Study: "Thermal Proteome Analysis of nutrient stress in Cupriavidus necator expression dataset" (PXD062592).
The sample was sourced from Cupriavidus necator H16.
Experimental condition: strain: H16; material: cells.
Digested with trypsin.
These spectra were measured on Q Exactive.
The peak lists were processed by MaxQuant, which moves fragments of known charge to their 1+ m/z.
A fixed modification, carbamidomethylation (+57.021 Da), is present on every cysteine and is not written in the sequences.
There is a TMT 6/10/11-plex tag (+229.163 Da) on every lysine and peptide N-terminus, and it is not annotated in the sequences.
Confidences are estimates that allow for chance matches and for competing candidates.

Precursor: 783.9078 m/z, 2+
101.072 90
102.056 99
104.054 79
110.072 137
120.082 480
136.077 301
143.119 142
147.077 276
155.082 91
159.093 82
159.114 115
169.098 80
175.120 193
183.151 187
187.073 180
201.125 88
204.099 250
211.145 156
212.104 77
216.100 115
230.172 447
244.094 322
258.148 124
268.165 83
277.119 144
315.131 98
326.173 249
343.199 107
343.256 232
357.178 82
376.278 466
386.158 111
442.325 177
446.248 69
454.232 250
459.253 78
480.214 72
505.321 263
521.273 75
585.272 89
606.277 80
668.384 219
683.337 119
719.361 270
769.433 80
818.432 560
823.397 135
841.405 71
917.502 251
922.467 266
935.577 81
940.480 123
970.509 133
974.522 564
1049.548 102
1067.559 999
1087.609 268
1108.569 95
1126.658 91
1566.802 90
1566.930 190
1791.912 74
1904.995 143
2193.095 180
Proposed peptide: TDCLVVGLFEGQ - 99%
Mods: only the fixed ones
Formula: C66[13C]4H112N15[15N]O22S
Calculated monoisotopic mass: 1565.7962 Da
Intensity explained: 34%
Bond coverage: 9 of 11
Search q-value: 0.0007
Observed mass: 1565.801 Da
Residues the ladder does not order: T1-D2, F9-E10
Annotation:
ion	m/z
b7	974.522
b5	818.432
immonium F	120.082
intact tag	230.172
y1	147.077
b4	719.361
b8	1087.609
b6	917.502
y2	204.099
y2-NH3	187.073
immonium E	102.056
y3-H2O	315.131
immonium Q	101.072
b3	606.277
y4	480.214
b2	446.248